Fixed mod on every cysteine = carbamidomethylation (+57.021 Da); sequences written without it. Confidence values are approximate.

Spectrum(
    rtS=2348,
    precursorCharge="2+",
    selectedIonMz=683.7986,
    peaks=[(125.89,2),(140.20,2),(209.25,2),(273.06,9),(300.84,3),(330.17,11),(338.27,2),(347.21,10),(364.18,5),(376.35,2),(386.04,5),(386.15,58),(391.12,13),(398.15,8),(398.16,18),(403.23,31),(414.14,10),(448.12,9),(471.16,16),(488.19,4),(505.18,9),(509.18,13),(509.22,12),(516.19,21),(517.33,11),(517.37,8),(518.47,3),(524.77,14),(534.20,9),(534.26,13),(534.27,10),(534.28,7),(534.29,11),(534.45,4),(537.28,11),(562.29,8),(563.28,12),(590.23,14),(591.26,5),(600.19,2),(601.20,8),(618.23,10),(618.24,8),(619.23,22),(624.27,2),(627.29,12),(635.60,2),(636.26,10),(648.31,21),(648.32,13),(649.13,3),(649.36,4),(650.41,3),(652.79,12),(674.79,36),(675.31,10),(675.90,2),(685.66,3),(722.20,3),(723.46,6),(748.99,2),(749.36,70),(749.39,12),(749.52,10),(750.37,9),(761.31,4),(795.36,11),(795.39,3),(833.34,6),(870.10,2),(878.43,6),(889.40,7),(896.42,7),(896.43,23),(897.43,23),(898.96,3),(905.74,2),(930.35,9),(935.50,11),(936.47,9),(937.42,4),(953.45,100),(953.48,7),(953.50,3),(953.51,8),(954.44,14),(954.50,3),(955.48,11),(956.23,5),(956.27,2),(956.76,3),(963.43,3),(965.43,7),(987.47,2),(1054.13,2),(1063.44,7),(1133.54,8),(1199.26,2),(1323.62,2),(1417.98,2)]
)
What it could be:
  Y(ph)GIGFTNMVER (99%)
PTMs: phosphorylation on Y1; Chemical formula: C57H88N15O20PS; Theoretical neutral mass: 1365.5788 Da; Explained intensity: 46%; Cleavages seen: 8 of 10; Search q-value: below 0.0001; Order not fixed by the main ion series: G2-I3, E10-R11
Identified fragments: {"a2": 273.06, "a3": 386.15, "y3": 403.23, "b3": 414.14, "b4": 471.16, "y9-H2O^2": 524.77, "y4": 534.27, "y10^2": 562.29, "a5": 590.23, "b5": 618.23, "y5": 648.31, "p-H2O^2": 674.79, "y6": 749.36, "b7": 833.34, "y7-H2O": 878.43, "y7": 896.43, "y7+i": 897.43, "y8": 953.45, "b9": 1063.44}

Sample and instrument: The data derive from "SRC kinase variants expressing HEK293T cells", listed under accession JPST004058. Source organism: Homo sapiens. The sample: strain: HEK293T; material: cell lysate; extract: TiO2 phosphopeptide enrichment. The proteins were cleaved with trypsin.